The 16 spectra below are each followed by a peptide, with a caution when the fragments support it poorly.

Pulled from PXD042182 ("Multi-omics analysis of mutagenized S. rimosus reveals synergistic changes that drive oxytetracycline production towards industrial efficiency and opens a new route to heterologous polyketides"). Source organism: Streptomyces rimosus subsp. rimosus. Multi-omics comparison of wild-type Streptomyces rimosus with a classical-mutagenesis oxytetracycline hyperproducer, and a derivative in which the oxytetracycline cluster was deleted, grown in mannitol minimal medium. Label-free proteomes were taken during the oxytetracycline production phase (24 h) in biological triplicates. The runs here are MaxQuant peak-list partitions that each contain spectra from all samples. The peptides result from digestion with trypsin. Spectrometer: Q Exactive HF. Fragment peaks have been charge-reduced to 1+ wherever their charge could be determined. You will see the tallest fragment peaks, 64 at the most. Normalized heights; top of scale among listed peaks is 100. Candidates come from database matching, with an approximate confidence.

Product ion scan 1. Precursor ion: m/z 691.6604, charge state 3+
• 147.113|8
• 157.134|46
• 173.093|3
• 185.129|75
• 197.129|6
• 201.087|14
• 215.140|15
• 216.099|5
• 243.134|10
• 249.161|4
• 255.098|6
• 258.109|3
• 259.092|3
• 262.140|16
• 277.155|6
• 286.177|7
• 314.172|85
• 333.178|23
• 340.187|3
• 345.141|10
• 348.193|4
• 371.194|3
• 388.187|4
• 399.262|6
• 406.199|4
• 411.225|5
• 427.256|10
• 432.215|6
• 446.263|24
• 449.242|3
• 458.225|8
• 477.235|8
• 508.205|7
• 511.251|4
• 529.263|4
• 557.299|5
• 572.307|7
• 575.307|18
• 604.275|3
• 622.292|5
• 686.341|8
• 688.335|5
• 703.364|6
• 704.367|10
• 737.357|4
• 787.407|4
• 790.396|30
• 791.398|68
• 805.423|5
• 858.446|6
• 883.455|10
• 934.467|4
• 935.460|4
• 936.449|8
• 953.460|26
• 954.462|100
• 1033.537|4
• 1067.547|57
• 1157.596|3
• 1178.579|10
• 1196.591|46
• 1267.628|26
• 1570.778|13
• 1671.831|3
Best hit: [Acetyl]-TEETPGFEEKPDVPADAAK
How sure: 90%
Error: +0.4 ppm
Intensity explained: 6%
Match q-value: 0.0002
Residues the ladder does not order: T1-E3, P5-K10, P11-V13, P14-A18
Ions assigned:
  147.113 y1
  255.098 b2-H2O
  458.225 y5-NH3
  572.307 y6
  883.455 y9
  1570.778 y15
  1671.831 y16

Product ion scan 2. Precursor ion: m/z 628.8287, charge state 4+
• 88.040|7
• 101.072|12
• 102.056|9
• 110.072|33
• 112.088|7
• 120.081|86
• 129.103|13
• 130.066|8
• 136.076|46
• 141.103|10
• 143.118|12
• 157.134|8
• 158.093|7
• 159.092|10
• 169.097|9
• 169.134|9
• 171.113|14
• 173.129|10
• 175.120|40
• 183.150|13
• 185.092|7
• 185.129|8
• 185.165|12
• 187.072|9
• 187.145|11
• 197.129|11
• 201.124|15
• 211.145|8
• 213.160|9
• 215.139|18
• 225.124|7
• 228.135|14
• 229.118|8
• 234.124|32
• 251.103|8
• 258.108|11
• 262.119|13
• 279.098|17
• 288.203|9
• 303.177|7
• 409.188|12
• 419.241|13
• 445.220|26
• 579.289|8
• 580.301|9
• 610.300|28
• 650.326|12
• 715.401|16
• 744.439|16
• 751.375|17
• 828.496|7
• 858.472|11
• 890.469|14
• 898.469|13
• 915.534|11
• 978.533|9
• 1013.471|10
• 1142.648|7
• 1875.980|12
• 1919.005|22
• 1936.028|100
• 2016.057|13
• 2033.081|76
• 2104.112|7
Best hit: NFFAPPSLETVIRPERPEEAGR
How sure: 90%
Error: -0.5 ppm
Intensity explained: 41%
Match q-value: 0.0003
Residues the ladder does not order: N1-F2, P6-E19, A20-G21
Ions assigned:
  102.056 Imm-E
  112.088 Imm-R-NH3
  120.081 Imm-F
  158.093 y1-NH3
  175.120 y1
  234.124 a2
  258.108 int. EAG
  262.119 b2
  303.177 y3
  409.188 b3
  1919.005 y17-NH3
  1936.028 y17
  2016.057 y18-NH3
  2033.081 y18
  2104.112 y19

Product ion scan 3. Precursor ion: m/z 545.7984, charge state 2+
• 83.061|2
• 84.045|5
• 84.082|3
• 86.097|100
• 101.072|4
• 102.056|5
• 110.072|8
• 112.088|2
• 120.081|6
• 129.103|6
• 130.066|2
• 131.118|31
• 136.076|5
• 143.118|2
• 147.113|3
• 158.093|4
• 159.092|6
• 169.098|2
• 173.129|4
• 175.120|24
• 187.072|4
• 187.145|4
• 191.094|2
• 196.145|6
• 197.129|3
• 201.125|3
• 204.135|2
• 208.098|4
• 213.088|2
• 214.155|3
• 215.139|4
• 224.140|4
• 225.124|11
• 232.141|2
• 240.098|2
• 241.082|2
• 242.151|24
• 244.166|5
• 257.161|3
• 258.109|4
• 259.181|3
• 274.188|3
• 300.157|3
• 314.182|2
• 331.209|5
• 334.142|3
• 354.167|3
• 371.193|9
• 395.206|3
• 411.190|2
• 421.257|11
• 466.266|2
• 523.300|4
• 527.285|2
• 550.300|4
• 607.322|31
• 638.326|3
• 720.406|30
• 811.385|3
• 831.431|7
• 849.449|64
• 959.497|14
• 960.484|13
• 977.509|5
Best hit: LQELGEFVR
How sure: 99%
Error: +0.4 ppm
Intensity explained: 74%
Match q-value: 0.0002
Residues the ladder does not order: none
Ions assigned:
  84.045 Imm-E-H2O
  86.097 Imm-L/I
  101.072 Imm-Q
  102.056 Imm-E
  112.088 Imm-R-NH3
  120.081 Imm-F
  158.093 y1-NH3
  175.120 y1
  187.072 int. GE
  214.155 a2
  224.140 b2-H2O
  225.124 b2-NH3
  240.098 int. QE-H2O
  242.151 b2
  257.161 y2-NH3
  258.109 int. QE
  274.188 y2
  300.157 int. ELG
  334.142 int. GEF
  354.167 b3-NH3
  371.193 b3
  421.257 y3
  466.266 b4-H2O
  550.300 y4
  607.322 y5
  720.406 y6
  831.431 y7-H2O
  849.449 y7
  959.497 y8-H2O
  960.484 y8-NH3
  977.509 y8

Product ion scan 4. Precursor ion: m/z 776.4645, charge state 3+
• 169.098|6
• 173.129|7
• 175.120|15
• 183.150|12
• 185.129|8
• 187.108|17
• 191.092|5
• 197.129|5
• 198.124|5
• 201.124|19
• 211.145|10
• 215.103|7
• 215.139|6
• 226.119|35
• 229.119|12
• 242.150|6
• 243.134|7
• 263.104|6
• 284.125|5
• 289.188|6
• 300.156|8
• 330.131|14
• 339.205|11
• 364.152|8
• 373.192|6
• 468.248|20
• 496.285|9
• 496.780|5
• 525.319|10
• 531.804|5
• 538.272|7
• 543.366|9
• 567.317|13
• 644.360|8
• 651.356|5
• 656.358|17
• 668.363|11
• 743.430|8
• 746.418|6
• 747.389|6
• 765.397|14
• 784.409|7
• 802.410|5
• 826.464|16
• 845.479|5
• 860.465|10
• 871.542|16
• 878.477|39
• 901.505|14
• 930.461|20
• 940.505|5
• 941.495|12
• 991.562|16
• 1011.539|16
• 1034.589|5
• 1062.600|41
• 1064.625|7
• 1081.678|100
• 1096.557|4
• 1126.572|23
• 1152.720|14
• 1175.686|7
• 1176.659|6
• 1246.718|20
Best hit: [Gln->pyro-Glu]-QRPGELTLLALAPLTNIALALR
How sure: 90%
Error: -0.9 ppm
Intensity explained: 48%
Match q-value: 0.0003
Residues the ladder does not order: Q1-T7, P13-L14, T15-I17, A18-L21
Ions assigned:
  169.098 int. AP
  175.120 y1
  183.150 int. PL-CO
  185.129 int. LA
  197.129 int. LT-H2O
  211.145 int. PL
  215.139 int. LT
  243.134 int. EL
  284.125 int. PGE
  300.156 int. GEL
  496.285 b9 2+
  531.804 b10 2+
  543.366 y5
  747.389 b7-H2O
  765.397 b7
  860.465 b8-H2O
  871.542 y8
  878.477 b8
  991.562 b9
  1062.600 b10
  1081.678 y10
  1152.720 y11
  1175.686 b11
  1246.718 b12

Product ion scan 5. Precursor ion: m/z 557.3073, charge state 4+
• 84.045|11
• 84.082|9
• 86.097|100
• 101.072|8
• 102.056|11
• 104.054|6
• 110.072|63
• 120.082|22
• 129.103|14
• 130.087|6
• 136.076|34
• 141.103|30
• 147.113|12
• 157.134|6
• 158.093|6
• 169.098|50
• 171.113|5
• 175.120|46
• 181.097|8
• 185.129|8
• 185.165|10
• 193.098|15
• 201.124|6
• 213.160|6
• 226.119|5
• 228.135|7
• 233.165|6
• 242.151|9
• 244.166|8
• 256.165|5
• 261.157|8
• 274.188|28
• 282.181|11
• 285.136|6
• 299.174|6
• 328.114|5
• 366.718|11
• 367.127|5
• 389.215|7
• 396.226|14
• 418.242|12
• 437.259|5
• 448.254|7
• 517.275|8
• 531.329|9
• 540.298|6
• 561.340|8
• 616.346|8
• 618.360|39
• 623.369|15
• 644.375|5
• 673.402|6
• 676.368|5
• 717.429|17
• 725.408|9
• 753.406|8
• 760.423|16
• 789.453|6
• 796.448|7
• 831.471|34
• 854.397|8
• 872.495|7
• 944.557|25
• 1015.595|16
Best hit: ALRPGQHLVESELAGHLGVSR
How sure: 90%
Error: -1.3 ppm
Intensity explained: 37%
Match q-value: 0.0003
Residues the ladder does not order: A1-L2, R3-Q6, V9-L13, G15-H16, G18-S20
Ions assigned:
  84.045 Imm-E-H2O
  86.097 Imm-L/I
  101.072 Imm-Q
  102.056 Imm-E
  110.072 Imm-H
  157.134 a2
  158.093 y1-NH3
  175.120 y1
  185.129 b2
  242.151 int. LAG
  418.242 y4
  437.259 b8 2+
  531.329 y5
  623.369 b6
  725.408 y7
  760.423 b7
  796.448 y8

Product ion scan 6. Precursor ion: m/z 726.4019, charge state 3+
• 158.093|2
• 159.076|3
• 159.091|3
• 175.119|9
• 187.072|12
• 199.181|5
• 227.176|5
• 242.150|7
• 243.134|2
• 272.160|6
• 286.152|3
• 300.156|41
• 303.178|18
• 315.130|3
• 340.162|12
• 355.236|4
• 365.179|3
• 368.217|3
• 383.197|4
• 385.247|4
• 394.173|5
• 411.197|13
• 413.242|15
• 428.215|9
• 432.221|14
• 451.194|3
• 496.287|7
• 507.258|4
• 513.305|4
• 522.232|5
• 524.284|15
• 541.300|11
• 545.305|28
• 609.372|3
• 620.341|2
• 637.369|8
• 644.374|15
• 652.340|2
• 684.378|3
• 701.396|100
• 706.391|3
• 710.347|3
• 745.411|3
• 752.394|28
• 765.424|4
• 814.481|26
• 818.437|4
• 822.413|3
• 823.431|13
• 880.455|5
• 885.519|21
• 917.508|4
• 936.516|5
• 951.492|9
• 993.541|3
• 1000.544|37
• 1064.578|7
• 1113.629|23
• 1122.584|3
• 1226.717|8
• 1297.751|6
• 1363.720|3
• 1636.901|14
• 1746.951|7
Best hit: GEILQPGGQALLDALGVLEGAR
How sure: 99%
Error: -0.6 ppm
Intensity explained: 83%
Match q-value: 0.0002
Residues the ladder does not order: G1-E2, P6-G8, G20-A21
Ions assigned:
  158.093 y1-NH3
  159.076 a2
  175.119 y1
  187.072 b2
  199.181 int. IL-CO
  227.176 int. IL
  242.150 int. LQ
  243.134 int. EI
  272.160 a3
  286.152 y3-NH3
  300.156 b3
  303.178 y3
  340.162 int. QPGG
  355.236 int. ILQ
  385.247 a4
  411.197 int. PGGQA
  413.242 b4
  432.221 y4
  513.305 a5
  524.284 int. PGGQAL
  541.300 b5
  545.305 y5
  620.341 b6-H2O
  644.374 y6
  701.396 y7
  752.394 b8
  814.481 y8
  880.455 b9
  885.519 y9
  951.492 b10
  1000.544 y10
  1064.578 b11
  1113.629 y11
  1226.717 y12
  1297.751 y13
  1363.720 b14
  1636.901 y17
  1746.951 y18-H2O

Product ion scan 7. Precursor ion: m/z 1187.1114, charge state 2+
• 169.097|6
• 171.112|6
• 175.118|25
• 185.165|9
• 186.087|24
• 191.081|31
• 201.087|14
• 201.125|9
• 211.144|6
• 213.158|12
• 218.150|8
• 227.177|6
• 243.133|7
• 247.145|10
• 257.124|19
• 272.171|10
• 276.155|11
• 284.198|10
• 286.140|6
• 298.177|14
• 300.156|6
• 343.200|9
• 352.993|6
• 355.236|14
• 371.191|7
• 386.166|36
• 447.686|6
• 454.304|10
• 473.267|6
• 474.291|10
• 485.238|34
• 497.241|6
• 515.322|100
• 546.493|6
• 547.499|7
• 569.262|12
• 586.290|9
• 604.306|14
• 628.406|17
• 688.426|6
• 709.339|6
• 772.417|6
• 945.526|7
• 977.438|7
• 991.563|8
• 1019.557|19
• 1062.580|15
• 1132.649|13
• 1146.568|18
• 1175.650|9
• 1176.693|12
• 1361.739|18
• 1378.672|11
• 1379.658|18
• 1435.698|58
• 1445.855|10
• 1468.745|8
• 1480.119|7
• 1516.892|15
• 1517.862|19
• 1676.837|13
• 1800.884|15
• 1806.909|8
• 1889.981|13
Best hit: NAAEVVNDQAWLADTFIPTVAK
How sure: 99%
Error: +3.0 ppm
Intensity explained: 37%
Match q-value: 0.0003
Residues the ladder does not order: N1-A2, V6-A10, D14-F16, P18-V20, A21-K22
Ions assigned:
  186.087 b2
  201.125 y2-NH3
  218.150 y2
  257.124 b3
  298.177 int. PTV
  300.156 int. AEV
  371.191 int. AAEV
  386.166 b4
  485.238 b5
  515.322 y5
  628.406 y6
  772.417 y14-NH3 2+
  991.563 y9
  1062.580 y10
  1175.650 y11
  1361.739 y12

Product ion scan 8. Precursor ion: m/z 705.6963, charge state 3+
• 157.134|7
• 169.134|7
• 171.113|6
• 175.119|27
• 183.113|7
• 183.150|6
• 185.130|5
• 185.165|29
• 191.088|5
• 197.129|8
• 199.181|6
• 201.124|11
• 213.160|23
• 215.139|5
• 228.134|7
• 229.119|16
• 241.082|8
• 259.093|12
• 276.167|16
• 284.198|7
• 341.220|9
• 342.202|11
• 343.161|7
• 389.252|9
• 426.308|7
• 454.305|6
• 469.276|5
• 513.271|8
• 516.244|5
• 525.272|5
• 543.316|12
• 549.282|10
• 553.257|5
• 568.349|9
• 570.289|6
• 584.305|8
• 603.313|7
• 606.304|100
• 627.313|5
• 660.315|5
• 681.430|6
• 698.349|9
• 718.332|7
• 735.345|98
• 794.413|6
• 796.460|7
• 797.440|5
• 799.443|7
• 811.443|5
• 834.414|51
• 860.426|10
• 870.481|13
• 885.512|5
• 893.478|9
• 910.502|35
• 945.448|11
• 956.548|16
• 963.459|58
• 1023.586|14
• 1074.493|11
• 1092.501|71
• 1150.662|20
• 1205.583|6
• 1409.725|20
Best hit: IVAGLGGLDNIEEVEGC[Carbamidomethyl]ITR
How sure: 99%
Error: -0.3 ppm
Intensity explained: 75%
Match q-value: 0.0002
Residues the ladder does not order: I1-V2
Ions assigned:
  171.113 int. VA
  175.119 y1
  185.165 a2
  197.129 int. IT-H2O
  201.124 int. LD-CO
  213.160 b2
  215.139 int. IT
  228.134 int. NI
  229.119 int. LD
  241.082 int. EE-H2O
  259.093 int. EE
  276.167 y2
  284.198 b3
  341.220 b4
  343.161 int. LDN
  389.252 y3
  426.308 a5
  454.305 b5
  549.282 y4
  568.349 b7
  606.304 y5
  660.315 y11 2+
  681.430 b8
  735.345 y6
  796.460 b9
  834.414 y7
  893.478 b10-NH3
  910.502 b10
  945.448 y8-H2O
  963.459 y8
  1023.586 b11
  1074.493 y9-H2O
  1092.501 y9
  1205.583 y10

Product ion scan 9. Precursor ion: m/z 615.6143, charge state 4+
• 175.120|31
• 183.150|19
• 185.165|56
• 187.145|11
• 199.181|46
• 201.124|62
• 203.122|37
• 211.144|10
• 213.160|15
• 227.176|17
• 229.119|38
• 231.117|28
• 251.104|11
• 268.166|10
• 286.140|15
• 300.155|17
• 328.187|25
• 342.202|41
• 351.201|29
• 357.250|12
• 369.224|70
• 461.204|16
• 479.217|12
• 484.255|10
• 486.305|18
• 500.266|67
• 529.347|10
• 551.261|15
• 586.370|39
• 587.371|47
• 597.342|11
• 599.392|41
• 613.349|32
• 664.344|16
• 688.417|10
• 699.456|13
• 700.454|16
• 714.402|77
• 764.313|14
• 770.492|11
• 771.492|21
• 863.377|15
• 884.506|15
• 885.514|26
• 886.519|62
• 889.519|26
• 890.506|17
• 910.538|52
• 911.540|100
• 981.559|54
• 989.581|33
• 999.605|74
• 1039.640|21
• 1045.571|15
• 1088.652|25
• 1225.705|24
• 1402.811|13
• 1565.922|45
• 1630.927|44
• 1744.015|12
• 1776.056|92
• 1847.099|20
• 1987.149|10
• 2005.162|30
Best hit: LLDIGTAPILNLHVVYDRPVLK
How sure: 90%
Error: -1.2 ppm
Intensity explained: 24%
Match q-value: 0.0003
Residues the ladder does not order: G5-T6, P8-I9, L10-L12, Y16-K22
Ions assigned:
  199.181 a2
  227.176 b2
  286.140 int. DIG
  342.202 b3
  613.349 b6
  688.417 int. PILNLH
  890.506 y7
  989.581 y8
  1088.652 y9
  1225.705 y10
  1565.922 y13
  1776.056 y15
  1847.099 y16
  1987.149 y18-H2O
  2005.162 y18

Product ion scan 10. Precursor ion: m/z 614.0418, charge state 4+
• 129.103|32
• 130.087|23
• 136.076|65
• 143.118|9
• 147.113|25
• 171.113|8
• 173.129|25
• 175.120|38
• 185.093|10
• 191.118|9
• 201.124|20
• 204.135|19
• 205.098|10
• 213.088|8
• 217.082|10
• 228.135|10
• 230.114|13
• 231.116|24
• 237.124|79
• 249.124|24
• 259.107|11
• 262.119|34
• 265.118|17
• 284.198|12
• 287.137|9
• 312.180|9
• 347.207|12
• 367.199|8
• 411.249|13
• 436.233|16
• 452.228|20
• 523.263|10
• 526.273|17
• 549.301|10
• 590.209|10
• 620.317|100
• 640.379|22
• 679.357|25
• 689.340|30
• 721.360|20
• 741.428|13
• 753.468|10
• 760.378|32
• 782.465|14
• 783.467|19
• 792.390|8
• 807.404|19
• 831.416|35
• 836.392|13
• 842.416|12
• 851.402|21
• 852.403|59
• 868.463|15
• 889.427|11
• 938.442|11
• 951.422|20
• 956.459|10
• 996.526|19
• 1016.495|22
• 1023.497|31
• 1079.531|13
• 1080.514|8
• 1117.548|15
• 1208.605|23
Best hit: FAVSHPGTYWFHPHSGVQQDR
How sure: 60%
Ions assigned:
  136.076 Imm-Y
  175.120 y1
  191.118 a2
  265.118 y4-NH3 2+
  956.459 y16 2+
  1023.497 y9

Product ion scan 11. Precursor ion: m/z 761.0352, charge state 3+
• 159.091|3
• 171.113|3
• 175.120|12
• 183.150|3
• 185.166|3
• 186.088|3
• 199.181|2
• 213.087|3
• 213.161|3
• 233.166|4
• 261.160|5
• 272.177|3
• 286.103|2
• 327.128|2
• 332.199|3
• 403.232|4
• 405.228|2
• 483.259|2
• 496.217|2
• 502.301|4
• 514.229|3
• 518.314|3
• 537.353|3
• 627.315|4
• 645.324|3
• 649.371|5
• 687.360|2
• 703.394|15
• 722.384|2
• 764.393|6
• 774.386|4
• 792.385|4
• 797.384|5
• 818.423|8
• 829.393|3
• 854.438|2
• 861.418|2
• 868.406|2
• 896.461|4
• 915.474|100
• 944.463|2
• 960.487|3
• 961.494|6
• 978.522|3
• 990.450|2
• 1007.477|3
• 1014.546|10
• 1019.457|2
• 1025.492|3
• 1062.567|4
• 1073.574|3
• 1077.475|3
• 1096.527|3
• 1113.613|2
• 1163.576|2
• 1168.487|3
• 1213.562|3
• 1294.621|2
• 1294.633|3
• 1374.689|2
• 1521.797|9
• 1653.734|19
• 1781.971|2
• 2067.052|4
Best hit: GSGSGSVLFSEC[Carbamidomethyl]VVPDNALMVR
How sure: 90%
Error: -1.8 ppm
Intensity explained: 59%
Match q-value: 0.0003
Residues the ladder does not order: G1-L8, S10-C12, N17-A18, M20-V21
Ions assigned:
  175.120 y1
  185.166 int. VL-CO
  186.088 int. NA
  213.087 int. PD
  213.161 int. VL
  233.166 int. LF-CO
  261.160 int. LF
  405.228 y3
  514.229 b7-H2O
  518.314 y4
  627.315 b8-H2O
  645.324 b8
  703.394 y6
  764.393 a9
  774.386 b9-H2O
  792.385 b9
  818.423 y7
  861.418 b10-H2O
  915.474 y8
  990.450 b11-H2O
  1014.546 y9
  1113.613 y10
  1168.487 b12

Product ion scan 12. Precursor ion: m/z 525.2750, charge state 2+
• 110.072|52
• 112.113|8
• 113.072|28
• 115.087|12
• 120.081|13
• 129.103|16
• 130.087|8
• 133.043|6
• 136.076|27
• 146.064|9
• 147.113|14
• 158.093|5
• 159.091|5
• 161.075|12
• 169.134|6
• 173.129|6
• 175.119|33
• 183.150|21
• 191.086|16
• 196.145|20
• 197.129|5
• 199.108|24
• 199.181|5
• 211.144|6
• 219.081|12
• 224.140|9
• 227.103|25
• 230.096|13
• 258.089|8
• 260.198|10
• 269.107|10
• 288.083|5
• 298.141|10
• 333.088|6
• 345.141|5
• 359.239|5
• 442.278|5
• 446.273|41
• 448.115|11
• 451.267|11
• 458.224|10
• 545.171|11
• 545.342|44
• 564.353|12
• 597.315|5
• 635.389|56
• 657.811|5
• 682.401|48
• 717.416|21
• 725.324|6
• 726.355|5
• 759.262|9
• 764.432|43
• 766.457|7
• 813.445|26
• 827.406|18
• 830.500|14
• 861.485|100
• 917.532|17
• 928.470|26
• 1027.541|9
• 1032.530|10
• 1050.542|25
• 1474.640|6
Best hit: GMPEALYLR
How sure: 99%
Error: -2.0 ppm
Intensity explained: 29%
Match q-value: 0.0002
Residues the ladder does not order: G1-M2, Y7-L8
Ions assigned:
  136.076 Imm-Y
  158.093 y1-NH3
  161.075 a2
  175.119 y1
  298.141 int. PEA
  451.267 y3
  564.353 y4
  635.389 y5
  764.432 y6
  861.485 y7

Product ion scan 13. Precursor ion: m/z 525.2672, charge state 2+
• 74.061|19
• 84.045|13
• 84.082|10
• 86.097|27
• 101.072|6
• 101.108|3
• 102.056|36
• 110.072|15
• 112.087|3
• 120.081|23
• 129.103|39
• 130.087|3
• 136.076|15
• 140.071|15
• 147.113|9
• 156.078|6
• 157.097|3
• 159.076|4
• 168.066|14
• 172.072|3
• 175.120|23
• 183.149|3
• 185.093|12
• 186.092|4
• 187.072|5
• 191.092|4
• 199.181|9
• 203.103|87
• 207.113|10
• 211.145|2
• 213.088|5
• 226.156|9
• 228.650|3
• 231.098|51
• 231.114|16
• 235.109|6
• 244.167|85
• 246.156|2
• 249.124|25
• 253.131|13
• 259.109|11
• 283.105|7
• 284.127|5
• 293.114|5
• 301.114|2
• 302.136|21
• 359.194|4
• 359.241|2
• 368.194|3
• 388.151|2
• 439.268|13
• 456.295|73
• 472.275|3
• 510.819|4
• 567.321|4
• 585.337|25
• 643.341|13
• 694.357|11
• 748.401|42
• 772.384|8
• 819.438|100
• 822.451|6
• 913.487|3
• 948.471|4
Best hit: TEAYEPLAR
How sure: 99%
Error: +0.9 ppm
Intensity explained: 59%
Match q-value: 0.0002
Residues the ladder does not order: T1-E2
Ions assigned:
  74.061 a1
  84.045 Imm-E-H2O
  86.097 Imm-L/I
  102.056 Imm-E
  112.087 Imm-R-NH3
  136.076 Imm-Y
  175.120 y1
  183.149 int. PL-CO
  203.103 a2
  207.113 int. AY-CO
  211.145 int. PL
  213.088 b2-H2O
  228.650 y4 2+
  231.098 b2
  235.109 int. AY
  246.156 y2
  284.127 b3-H2O
  293.114 int. YE
  302.136 b3
  359.241 y3
  439.268 y4-NH3
  456.295 y4
  567.321 y5-H2O
  585.337 y5
  748.401 y6
  819.438 y7

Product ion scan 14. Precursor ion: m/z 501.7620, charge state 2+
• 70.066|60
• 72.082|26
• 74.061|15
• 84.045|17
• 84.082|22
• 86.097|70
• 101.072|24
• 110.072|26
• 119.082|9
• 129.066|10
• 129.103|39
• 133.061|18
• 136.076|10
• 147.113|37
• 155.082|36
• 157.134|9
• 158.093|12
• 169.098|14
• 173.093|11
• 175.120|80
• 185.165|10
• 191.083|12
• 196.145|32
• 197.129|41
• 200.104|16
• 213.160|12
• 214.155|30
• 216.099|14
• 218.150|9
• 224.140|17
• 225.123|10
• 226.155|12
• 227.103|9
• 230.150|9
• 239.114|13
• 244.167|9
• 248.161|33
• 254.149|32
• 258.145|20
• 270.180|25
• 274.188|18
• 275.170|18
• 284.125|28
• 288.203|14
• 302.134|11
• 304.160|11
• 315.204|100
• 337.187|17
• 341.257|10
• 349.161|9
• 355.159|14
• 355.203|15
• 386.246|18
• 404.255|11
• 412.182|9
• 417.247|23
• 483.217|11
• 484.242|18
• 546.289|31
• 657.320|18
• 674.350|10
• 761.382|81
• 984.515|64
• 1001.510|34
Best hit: QLSQELER
How sure: 99%
Error: -4.7 ppm
Intensity explained: 29%
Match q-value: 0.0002
Residues the ladder does not order: Q1-L2
Ions assigned:
  84.045 Imm-E-H2O
  86.097 Imm-L/I
  101.072 a1
  158.093 y1-NH3
  175.120 y1
  214.155 a2
  224.140 b2-H2O
  225.123 b2-NH3
  304.160 y2
  417.247 y3
  546.289 y4
  657.320 y5-NH3
  674.350 y5
  761.382 y6

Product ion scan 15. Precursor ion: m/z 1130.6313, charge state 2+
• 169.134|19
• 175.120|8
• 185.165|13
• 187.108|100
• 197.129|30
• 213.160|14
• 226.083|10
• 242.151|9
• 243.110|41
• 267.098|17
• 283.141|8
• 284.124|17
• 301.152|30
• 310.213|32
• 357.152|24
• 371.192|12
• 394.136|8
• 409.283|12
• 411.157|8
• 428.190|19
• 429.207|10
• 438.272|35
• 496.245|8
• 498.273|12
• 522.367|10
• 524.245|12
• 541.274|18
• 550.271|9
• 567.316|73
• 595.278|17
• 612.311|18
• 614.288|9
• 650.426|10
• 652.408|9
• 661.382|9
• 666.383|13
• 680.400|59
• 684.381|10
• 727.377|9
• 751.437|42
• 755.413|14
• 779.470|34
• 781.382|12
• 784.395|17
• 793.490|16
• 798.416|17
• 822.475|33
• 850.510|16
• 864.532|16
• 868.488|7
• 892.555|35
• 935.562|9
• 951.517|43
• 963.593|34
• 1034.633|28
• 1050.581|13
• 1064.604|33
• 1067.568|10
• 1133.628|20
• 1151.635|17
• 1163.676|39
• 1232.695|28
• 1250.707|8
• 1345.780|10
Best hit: IVPVLQEIAAELSVALANQNPA
How sure: 98%
Error: +0.3 ppm
Intensity explained: 53%
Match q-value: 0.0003
Residues the ladder does not order: I1-V2, L12-V14, A17-N18, P21-A22
Ions assigned:
  185.165 a2
  187.108 y2
  213.160 b2
  283.141 y3-H2O
  284.124 y3-NH3
  301.152 y3
  310.213 b3
  357.152 int. NQN
  371.192 int. LQE
  409.283 b4
  428.190 int. ANQN
  429.207 y4
  438.272 int. PVLQ
  522.367 b5
  567.316 int. PVLQE
  614.288 y6
  650.426 b6
  680.400 int. PVLQEI
  727.377 y7
  779.470 b7
  781.382 y8-NH3
  798.416 y8
  892.555 b8
  963.593 b9
  1034.633 b10
  1163.676 b11
  1345.780 b13-H2O

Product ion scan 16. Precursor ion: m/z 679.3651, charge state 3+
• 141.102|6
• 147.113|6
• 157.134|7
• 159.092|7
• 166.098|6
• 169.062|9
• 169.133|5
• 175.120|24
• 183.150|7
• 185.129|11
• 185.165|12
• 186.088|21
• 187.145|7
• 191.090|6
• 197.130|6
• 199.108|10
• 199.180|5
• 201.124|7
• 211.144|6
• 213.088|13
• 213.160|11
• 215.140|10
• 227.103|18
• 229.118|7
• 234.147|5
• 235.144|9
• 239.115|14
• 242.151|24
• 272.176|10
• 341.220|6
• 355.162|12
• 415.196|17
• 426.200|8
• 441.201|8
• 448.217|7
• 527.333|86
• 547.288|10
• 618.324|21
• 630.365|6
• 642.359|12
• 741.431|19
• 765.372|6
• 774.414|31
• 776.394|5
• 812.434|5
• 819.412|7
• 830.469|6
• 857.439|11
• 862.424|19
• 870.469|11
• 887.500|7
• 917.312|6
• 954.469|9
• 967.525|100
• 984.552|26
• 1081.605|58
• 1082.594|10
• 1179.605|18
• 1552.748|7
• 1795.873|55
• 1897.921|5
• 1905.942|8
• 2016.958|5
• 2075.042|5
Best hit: GAIVFALANPDPEVDPAIAR
How sure: 90%
Error: -0.2 ppm
Intensity explained: 33%
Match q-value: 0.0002
Residues the ladder does not order: G1-I3, F5-N9, P10-D11, P16-A19
Ions assigned:
  175.120 y1
  242.151 b3
  341.220 b4
  441.201 int. DPEV
  527.333 y5
  642.359 y6
  741.431 y7
  870.469 y8
  967.525 y9
  1179.605 y11